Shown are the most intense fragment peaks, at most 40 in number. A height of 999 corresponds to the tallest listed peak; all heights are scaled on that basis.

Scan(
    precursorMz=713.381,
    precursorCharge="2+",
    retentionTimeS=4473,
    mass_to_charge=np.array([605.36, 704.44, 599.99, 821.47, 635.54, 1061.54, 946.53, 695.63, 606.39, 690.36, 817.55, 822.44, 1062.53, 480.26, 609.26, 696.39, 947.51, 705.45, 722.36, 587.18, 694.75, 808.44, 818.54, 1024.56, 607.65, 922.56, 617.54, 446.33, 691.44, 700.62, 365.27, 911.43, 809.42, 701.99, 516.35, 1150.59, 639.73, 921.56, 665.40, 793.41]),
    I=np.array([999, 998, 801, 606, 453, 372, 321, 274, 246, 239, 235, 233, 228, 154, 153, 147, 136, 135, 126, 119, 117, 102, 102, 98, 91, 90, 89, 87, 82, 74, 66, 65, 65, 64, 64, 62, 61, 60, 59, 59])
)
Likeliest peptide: GVAHDEIVPFSVR (prob. 0.99)
Modified residues: none
Molecular formula: C64H100N18O19
Cleavages seen: 7 of 12
Precursor neutral mass: 1424.747 Da
Order not shown by the fragments: G1-V2, P9-R13
Labelled peaks: 365.27 b4 | 480.26 b5 | 599.99 y10 2+ | 605.36 y5 | 606.39 y5 isotope | 609.26 b6 | 635.54 y11 2+ | 722.36 b7 | 793.41 a8 | 817.55 y7 | 818.54 y7 isotope | 821.47 b8 | 822.44 b8 isotope | 946.53 y8 | 947.51 y8 isotope | 1061.54 y9 | 1062.53 y9 isotope

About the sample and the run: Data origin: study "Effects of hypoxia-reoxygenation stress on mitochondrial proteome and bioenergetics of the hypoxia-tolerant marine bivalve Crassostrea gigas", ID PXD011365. Organism: Magallana gigas. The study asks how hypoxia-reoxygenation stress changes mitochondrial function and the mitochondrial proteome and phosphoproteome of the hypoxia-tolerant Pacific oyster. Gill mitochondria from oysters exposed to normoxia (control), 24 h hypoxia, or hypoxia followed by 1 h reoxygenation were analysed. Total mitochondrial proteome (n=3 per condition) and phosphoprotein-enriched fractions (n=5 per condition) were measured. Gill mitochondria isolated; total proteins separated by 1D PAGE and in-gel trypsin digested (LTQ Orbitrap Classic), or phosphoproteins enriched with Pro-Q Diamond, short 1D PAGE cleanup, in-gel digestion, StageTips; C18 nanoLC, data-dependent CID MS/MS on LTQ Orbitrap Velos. The sample: material: gill mitochondria; extract: phosphoprotein-enriched mitochondrial proteins. Digestion of the proteins employed trypsin. Fragmentation by CID. Expect fragment mass errors of up to 0.5 m/z.